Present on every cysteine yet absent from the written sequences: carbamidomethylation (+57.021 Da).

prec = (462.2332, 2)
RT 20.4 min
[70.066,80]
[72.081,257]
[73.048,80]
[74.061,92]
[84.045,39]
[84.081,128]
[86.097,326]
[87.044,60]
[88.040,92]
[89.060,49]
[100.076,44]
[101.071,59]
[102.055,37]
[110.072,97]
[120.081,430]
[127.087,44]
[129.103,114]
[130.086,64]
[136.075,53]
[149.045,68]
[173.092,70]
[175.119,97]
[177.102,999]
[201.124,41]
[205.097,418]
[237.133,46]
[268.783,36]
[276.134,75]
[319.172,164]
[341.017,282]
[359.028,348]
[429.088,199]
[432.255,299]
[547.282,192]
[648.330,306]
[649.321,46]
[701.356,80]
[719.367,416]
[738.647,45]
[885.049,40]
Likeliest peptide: GFATDIGSR
Confidence: 99%
Modified residues: none | Molecular formula: C39H62N12O14 | Precursor mass error: +1.1 ppm | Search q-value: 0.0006 | Residues the ladder does not order: G1-F2, G7-S8
Fragment assignments:
* 74.061 = immonium T
* 86.097 = immonium L/I
* 88.040 = immonium D
* 120.081 = immonium F
* 173.092 = int(AT)
* 175.119 = y1
* 177.102 = a2
* 205.097 = b2
* 276.134 = b3
* 319.172 = y3
* 432.255 = y4
* 547.282 = y5
* 648.330 = y6
* 701.356 = y7-H2O
* 719.367 = y7

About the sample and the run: Organisms in this study: Anaerostipes caccae and Pseudoramibacter alactolyticus. Sample conditions: material: cells; time: mid-exponential phase. Proteolysis was carried out with trypsin. Instrument: Q Exactive (fragmentation by HCD).